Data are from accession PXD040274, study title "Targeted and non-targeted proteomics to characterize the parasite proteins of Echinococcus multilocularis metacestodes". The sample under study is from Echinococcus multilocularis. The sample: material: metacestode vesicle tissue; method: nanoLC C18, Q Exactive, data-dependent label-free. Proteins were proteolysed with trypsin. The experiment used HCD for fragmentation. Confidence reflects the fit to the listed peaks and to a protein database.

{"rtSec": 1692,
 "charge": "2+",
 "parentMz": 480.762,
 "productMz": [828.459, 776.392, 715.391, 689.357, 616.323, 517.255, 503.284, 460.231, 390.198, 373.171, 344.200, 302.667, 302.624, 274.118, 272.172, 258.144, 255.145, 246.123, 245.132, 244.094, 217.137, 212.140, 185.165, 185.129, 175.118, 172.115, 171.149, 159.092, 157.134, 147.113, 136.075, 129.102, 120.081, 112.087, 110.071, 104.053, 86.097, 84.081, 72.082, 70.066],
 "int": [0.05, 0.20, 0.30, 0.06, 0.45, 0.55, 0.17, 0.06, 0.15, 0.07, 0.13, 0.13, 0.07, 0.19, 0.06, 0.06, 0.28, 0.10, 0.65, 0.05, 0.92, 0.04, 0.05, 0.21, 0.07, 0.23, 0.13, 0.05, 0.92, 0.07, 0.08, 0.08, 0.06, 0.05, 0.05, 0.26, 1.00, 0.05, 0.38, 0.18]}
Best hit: AISWLNEK
Certainty: 95%
Bond coverage: 5 of 7; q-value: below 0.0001; From protein: Spectrin alpha actinin (EmuJ_000151600, A0A087VZH0); Taxon: Echinococcus multilocularis; Neutral mass: 959.509 Da; Order taken from the database: A1-I2, N6-E7
Ion assignments: Imm-K-NH3 at 84.081, Imm-L/I at 86.097, y1-H2O at 129.102, y1 at 147.113, a2 at 157.134, Imm-W at 159.092, b2 at 185.129, y2-H2O at 258.144, y3-NH3 at 373.171, y3 at 390.198, y4 at 503.284, y5 at 689.357, y6 at 776.392